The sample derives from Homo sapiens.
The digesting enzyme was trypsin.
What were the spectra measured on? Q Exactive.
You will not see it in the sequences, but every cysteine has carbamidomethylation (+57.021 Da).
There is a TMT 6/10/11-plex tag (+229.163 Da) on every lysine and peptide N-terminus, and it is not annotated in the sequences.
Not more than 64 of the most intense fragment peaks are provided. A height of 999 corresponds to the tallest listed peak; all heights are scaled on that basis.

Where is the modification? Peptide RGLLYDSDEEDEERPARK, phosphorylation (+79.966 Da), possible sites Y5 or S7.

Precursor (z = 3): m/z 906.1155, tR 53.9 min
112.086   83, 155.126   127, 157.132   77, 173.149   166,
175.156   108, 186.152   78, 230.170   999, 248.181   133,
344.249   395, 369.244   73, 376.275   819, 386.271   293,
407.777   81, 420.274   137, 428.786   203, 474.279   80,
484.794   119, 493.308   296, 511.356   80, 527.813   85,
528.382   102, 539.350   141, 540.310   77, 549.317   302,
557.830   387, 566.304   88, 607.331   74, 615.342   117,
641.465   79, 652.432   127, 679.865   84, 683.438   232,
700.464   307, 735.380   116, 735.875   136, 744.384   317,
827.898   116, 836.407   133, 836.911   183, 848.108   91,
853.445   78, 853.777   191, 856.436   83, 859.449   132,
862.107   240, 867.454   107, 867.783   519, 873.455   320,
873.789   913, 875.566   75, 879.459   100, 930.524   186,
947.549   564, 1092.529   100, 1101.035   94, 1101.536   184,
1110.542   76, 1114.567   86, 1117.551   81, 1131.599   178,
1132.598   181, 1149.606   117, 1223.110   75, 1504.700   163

So it is S7: RGLLYDS[Phospho]DEEDEERPARK. S7 accounts for b6++ at 474.279 and b6 at 947.549, which Y5 cannot do.

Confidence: secure, 99%
Matched peaks:
  230.17 tag ion
  873.79 precursor-H3PO4+++ M+1
  376.28 y1
  947.55 b6
  557.83 y7++
  873.46 precursor-H3PO4+++
  744.38 y10++
  700.46 y4
  549.32 y7-NH3++
  493.31 y6++
  386.27 b1
  683.44 y4-NH3
  428.79 y5++
  930.52 b6-NH3
  836.91 y12-H3PO4++ M+1
  1132.60 b8-H3PO4 M+1
  1131.60 b8-H3PO4
  1504.70 b11-H3PO4
  539.35 b3-NH3
  420.27 y5-NH3++
  735.88 y10-NH3++
  836.41 y12-H3PO4++
  652.43 b4-NH3
  484.79 y6-NH3++
  615.34 y8++
  735.38 y10-H2O++
  528.38 a3
  566.30 b8-H3PO4++
  679.87 y9++
  112.09 immonium R-NH3
  474.28 b6++